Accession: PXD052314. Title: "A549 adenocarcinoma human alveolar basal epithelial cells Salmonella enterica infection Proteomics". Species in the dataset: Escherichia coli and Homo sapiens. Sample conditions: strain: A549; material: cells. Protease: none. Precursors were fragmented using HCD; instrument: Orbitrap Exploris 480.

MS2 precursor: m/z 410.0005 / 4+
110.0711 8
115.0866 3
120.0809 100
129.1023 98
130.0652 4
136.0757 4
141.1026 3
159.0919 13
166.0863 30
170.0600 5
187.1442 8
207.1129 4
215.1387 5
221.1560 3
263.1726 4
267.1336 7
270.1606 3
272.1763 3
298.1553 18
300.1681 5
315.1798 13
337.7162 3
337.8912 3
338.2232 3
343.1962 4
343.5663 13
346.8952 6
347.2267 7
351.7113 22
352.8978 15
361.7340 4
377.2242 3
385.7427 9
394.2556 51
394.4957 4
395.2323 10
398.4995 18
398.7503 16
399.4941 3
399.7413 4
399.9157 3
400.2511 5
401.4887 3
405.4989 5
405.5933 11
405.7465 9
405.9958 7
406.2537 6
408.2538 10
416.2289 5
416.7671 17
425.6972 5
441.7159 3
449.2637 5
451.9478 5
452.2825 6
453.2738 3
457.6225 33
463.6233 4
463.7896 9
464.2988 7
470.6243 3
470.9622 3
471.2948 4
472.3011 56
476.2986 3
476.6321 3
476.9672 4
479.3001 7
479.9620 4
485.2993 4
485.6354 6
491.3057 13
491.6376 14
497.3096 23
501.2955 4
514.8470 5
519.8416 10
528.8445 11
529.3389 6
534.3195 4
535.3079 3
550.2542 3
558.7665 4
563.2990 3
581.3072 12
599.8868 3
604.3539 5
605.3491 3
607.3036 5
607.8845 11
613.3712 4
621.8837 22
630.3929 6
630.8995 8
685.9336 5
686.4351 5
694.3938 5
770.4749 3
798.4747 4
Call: KRRFNIKLWKTF
Match confidence: high, 99%
Alternatives: none found
Modifications: none
Calculated monoisotopic mass: 1635.9726 Da
Intensity explained: 47%
Backbone bonds with an ion: 8 of 11
From protein: Serine/threonine-protein phosphatase PP1-beta catalytic subunit (PPP1CB, P62140)
Neutral mass: 1635.973 Da
Fragment annotation: 120.0809 immonium F, 159.0919 immonium W, 166.0863 y1, 221.1560 b3++, 267.1336 y2, 272.1763 int(LW-CO), 300.1681 int(LW), 315.1798 int(WK), 343.1962 b5-NH3++, 351.7113 b5++, 352.8978 b8+++, 395.2323 y3, 399.7413 b6-NH3++, 405.4989 p-H2O++++, 405.7465 p-NH3++++, 405.9958 p-NH3++++ isotope, 408.2538 b6++, 416.2289 int(WKT), 457.6225 b10+++, 463.7896 b7-NH3++, 472.3011 b7++, 491.3057 b11+++, 491.6376 b11+++ isotope, 519.8416 b8-H2O++, 528.8445 b8++, 563.2990 y4-H2O, 581.3072 y4, 613.3712 b9-NH3++, 621.8837 b9++, 685.9336 b10++, 686.4351 b10++ isotope, 694.3938 y5, 798.4747 b6-NH3